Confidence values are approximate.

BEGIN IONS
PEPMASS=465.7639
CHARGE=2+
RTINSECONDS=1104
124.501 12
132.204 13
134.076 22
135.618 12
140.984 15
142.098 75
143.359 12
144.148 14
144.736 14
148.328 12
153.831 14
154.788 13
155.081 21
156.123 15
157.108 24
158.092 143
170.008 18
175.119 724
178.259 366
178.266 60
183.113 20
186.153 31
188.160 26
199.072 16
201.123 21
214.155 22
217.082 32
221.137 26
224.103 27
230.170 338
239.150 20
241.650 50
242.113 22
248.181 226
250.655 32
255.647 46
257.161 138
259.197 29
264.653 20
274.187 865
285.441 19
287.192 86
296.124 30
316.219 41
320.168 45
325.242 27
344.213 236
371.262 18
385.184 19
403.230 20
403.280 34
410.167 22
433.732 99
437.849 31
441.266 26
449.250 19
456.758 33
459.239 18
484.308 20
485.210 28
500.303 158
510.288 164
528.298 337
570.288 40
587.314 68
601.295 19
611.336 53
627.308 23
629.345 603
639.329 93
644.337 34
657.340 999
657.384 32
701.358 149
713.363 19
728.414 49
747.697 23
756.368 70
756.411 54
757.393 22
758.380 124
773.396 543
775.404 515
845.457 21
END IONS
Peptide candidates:
  (+229.16)-GGPSEVR, probability 0.99
Modifications: a TMT 6/10/11-plex tag on the N-terminus
Calculated mass: 929.5133 Da
Precursor mass error: -0.1 ppm
Explained intensity: 63%
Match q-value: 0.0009
Observed mass: 929.513 Da
Assigned peaks:
155.081	int GP
157.108	y1-H2O
158.092	y1-NH3
175.119	y1
199.072	int SE-H2O
217.082	int SE
224.103	int GPS-H2O
230.170	cleaved tag
242.113	int GPS
257.161	y2-NH3
259.197	a1
274.187	y2
287.192	b1
316.219	a2
344.213	b2
403.230	y3
441.266	b3
456.758	precursor-H2O^2
500.303	a4
510.288	b4-H2O
528.298	b4
570.288	y5-NH3
587.314	y5
627.308	y6-NH3
629.345	a5
639.329	b5-H2O
644.337	y6
657.340	b5
728.414	a6
756.411	b6

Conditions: The sample was sourced from Cricetulus griseus. RIPA lysis, DTT/iodoacetamide, SP3 cleanup, on-bead trypsin digestion, TMT10plex labelling, pooling, basic reversed-phase fractionation into 24 fractions; nanoLC C18 90 min gradient, Orbitrap Fusion Lumos, data-dependent top-15 HCD MS2. Conditions of this sample: tmt channels: CHO-K1-IgG cells, CHL-YN-IgG cells, lung tissue (triplicates); fraction: 23. Protein digestion was performed with trypsin. Instrument: Orbitrap Fusion Lumos, HCD.